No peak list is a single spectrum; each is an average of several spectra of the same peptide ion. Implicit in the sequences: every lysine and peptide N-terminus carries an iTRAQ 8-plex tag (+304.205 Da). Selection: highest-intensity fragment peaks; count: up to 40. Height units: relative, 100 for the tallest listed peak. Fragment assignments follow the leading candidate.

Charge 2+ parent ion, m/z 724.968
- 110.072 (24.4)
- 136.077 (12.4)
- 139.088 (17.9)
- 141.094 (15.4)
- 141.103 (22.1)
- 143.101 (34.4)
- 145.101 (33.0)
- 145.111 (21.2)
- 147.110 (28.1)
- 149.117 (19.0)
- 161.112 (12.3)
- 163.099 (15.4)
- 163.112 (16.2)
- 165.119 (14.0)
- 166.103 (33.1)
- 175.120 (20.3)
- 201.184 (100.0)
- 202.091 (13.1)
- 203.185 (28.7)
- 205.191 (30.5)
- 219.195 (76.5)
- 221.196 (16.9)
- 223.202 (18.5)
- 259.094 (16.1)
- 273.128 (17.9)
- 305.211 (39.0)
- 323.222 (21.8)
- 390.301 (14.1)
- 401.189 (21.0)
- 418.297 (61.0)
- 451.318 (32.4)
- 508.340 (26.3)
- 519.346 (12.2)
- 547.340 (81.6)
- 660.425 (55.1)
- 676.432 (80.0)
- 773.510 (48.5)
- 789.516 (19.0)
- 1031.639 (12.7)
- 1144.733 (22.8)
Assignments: y1 = 451.318; y2 = 508.340; y4 = 676.432; y5 = 789.516; y7 = 1031.639; b1 = 418.297; b2 = 547.340; b3 = 660.425; b4 = 773.510; a1 = 390.301; a2 = 519.346; intact tag = 305.211
Sequence: LEILPAGK
Confidence in the match: firm, 99%
Close rivals: -
Modified residues: only the fixed ones; Calculated mass: 1447.9224 Da; Organism: Escherichia coli

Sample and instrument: Source organism: Escherichia coli. Fragmentation = HCD.